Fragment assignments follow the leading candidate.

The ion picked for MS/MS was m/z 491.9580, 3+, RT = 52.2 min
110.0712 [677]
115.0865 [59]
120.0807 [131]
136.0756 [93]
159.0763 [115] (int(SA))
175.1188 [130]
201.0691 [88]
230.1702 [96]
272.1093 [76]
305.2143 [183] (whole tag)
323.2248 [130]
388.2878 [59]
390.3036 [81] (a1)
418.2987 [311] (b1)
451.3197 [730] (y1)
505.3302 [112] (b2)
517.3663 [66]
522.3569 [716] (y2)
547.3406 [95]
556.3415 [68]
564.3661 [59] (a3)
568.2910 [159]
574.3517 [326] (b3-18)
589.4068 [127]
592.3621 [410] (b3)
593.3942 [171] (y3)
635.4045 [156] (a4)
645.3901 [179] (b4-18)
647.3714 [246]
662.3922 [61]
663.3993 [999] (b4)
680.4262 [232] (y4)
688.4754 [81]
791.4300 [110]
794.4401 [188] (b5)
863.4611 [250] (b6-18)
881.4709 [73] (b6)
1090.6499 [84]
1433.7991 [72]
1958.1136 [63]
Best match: (tmtpro)-LSSAMSAAK(tmtpro)
Estimated probability: 99%
Mods: a TMTpro tag on the N-terminus and a TMTpro tag on K9 | Molecular formula: C51[13C]14H114N12[15N]4O19S | Precursor mass error: +0.3 ppm | Share of listed intensity explained: 66% | Backbone bonds with an ion: 8 of 8 | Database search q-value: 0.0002 | Protein: Malate dehydrogenase, cytoplasmic (Mdh1, O88989) | Neutral mass: 1472.852 Da | Stretches of unproven order: none

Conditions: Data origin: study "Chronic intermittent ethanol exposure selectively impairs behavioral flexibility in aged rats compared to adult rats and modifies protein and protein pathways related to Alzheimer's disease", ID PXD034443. Origin (species): Rattus norvegicus. Experimental condition: material: hippocampus; time: young adult (8 weeks old at start); tmt mix: ethanol gavage and water gavage rats; fraction: 16. Proteolysis: trypsin. Spectra were acquired on Q Exactive HF.